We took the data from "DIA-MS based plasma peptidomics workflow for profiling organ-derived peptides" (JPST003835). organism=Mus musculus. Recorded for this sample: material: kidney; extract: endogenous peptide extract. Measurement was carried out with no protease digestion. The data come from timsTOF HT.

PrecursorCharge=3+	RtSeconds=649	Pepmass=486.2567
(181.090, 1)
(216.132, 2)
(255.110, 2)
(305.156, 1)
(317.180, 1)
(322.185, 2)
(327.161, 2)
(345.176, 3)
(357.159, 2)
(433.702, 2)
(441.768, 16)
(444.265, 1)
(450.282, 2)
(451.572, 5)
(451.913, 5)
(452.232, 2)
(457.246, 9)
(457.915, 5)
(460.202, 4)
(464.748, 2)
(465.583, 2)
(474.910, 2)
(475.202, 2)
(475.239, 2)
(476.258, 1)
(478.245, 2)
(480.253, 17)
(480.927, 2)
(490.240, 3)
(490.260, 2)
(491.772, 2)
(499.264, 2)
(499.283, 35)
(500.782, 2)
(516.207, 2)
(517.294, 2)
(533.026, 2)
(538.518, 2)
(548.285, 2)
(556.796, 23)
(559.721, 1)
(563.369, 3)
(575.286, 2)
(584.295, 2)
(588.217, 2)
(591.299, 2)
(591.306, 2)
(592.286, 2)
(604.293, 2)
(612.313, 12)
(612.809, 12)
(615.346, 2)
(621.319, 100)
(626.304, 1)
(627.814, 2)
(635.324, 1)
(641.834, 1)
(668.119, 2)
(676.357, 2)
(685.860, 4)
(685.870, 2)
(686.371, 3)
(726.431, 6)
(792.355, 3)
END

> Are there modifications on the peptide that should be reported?
No modifications to list.

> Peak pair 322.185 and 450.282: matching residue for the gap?
A residue mass of 128.095, that of lysine (K), matches the observed gap of 128.097.

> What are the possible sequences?
- SKEDDRYLKFR (confident, 99%)

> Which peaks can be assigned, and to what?
y9^2 at 621.32; y7^2 at 499.28; y8^2 at 556.80; precursor-H2O^3 at 480.25; y6^2 at 441.77; y9-NH3^2 at 612.81; y9-H2O^2 at 612.31; y10^3 at 457.25; y5 at 726.43; b4 at 460.20; y4 at 563.37; b3 at 345.18; b2 at 216.13; y8-NH3^2 at 548.29; y3 at 450.28; y2 at 322.19; y10-H2O^2 at 676.36; b3-H2O at 327.16; internal EDDR at 516.21; b6-H2O^2 at 357.16; a3 at 317.18; y2-NH3 at 305.16; b10^2 at 641.83